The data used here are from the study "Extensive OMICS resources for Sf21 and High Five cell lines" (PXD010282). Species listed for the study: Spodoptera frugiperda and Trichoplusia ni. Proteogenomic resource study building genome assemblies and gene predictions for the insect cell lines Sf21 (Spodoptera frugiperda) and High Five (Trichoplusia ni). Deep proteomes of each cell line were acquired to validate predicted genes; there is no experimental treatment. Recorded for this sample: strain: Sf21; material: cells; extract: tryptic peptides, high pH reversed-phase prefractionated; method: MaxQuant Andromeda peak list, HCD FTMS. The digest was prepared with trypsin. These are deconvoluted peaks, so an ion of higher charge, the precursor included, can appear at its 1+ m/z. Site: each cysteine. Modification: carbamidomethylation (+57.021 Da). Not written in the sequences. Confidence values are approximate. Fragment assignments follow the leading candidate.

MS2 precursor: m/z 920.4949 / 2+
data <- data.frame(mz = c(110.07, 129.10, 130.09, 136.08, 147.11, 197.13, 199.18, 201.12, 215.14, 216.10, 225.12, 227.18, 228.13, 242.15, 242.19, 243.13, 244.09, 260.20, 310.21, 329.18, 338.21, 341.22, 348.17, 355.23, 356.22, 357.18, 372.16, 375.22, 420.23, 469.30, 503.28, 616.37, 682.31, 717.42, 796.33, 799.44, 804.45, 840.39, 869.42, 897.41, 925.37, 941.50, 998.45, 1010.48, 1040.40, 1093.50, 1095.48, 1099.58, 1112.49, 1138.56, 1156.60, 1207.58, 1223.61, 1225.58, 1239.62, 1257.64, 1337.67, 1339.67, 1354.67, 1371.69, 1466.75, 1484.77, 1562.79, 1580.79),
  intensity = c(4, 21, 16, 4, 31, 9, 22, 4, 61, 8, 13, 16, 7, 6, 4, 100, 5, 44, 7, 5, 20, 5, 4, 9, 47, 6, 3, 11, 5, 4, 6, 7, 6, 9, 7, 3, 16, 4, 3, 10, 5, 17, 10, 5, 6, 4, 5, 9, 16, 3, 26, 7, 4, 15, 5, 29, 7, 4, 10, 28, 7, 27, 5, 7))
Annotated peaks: 147.11 is y1 +K; 260.20 is y2 +I; 375.22 is y3 +D; 503.28 is y4 +Q; 616.37 is y5 +L; 717.42 is y6 +T; 804.45 is y7 +S; 941.50 is y8 +H; 1099.58 is y10 +GT; 1156.60 is y11 +G; 1257.64 is y12 +T; 1371.69 is y13 +N; 1484.77 is y14 +L; 243.13 is b2 +EI; 356.22 is b3 +I; 469.30 is b4 +L; 1580.79 is b15; 129.10 is y1-H2O; 130.09 is y1-NH3; 242.19 is y2-H2O; 1239.62 is y12-H2O; 1354.67 is y13-NH3; 1466.75 is y14-H2O; 225.12 is b2-H2O; 338.21 is b3-H2O; 1562.79 is b15-H2O; 215.14 is a2; 199.18 is int II-CO; 216.10 is int NT; 227.18 is int II; 228.13 is int LN; 242.15 is int LQ; 244.09 is int QD; 329.18 is int LNT; 341.22 is int ILN; 357.18 is int LQD; 110.07 is imm(H)
Peptide matches:
* EIILNTGGTHSTLQDIK, 99%
Molecular formula: C79H134N22O28; Calculated mass: 1838.9738 Da; Precursor mass error: +0.8 ppm; Matched intensity: 80%